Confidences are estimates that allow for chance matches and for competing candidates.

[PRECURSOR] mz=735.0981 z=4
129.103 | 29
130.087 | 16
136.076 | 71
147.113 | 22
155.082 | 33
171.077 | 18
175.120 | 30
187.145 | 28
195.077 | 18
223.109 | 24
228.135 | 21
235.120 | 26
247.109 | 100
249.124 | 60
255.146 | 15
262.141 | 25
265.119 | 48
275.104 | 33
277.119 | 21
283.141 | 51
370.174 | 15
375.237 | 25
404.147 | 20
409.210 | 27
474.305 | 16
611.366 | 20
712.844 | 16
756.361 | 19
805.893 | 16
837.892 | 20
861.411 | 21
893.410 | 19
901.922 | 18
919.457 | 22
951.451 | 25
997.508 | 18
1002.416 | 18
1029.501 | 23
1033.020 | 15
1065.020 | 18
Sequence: FEPGQSYAGVVQYSH(cam)SQM(ox)QEHVSLR
ID confidence: 55%
Also possible: FEPGQSYAGVVQYSHSQM(ox)QE(cam)HVSLR [15%]; other [30%]
Assigned peaks for the leading candidate:
175.120  y1
375.237  y3
474.305  y4
611.366  y5
712.844  y11++
756.361  y12++
837.892  y13++
901.922  y14++
951.451  y15++
1029.501  y17++
1065.020  y18++
277.119  b2
805.893  y13-CH4SO++
893.410  y14-NH3++
919.457  y15-CH4SO++
997.508  y17-CH4SO++
1033.020  y18-CH4SO++
249.124  a2
228.135  internal-AGV
283.141  internal-PGQ
370.174  internal-PGQS
136.076  immonium Y

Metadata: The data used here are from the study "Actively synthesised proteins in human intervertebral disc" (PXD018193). Species sampled: Homo sapiens. Sample details: material: annulus fibrosus; clinical group: adolescent idiopathic scoliosis (young, non-degenerated); treatment: ex vivo explant culture with heavy arginine and lysine in hypoxia (1% oxygen); time: 7 days; medium: arginine- and lysine-free alpha-MEM with 10% dialysed FBS, Arg6 and Lys4. Peptides were generated by digestion with trypsin. Measured on Orbitrap Fusion Lumos (HCD).